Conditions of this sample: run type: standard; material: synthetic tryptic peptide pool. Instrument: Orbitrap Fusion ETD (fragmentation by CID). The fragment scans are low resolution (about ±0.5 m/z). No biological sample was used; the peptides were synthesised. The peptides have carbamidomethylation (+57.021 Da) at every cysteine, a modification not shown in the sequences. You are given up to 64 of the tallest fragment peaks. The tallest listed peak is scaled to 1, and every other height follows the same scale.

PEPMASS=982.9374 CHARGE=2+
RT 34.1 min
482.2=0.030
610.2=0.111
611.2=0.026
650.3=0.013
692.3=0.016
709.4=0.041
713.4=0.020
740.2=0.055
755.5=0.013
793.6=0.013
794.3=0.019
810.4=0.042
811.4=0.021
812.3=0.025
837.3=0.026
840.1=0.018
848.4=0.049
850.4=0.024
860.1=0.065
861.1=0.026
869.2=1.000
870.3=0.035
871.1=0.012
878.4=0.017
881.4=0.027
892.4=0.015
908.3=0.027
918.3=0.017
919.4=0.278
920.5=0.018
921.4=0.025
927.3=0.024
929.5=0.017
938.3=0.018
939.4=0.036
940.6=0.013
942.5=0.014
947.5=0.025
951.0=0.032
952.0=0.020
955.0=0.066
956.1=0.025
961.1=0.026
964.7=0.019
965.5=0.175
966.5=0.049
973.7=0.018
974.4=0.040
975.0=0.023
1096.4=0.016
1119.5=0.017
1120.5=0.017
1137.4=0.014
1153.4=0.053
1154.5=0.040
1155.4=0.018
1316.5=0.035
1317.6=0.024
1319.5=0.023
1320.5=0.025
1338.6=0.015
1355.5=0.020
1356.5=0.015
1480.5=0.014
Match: EVPCYYGNTATVQCFR
P(correct): 0.99
Runners-up: n/a
PTMs: only the fixed ones | Formula: C85H125N23O27S2 | Precursor error: +2.3 ppm | Share of listed intensity explained: 54% | Observed mass: 1963.860 Da | Residues the ladder does not order: E1-Y5, G7-T9, C14-R16
Interpreted peaks: y3 at 482.2, y4 at 610.2, y4 M+1 at 611.2, y5 at 709.4, y6 at 810.4, y6 M+1 at 811.4, b6 at 812.3, b7 or y14 2+ at 869.2, y7 at 881.4, b8-H2O or y8-NH3 at 965.5, y10 at 1153.4, y10 M+1 at 1154.5, y11 at 1316.5, y11 M+1 at 1317.6, b12 at 1355.5, b12 M+1 at 1356.5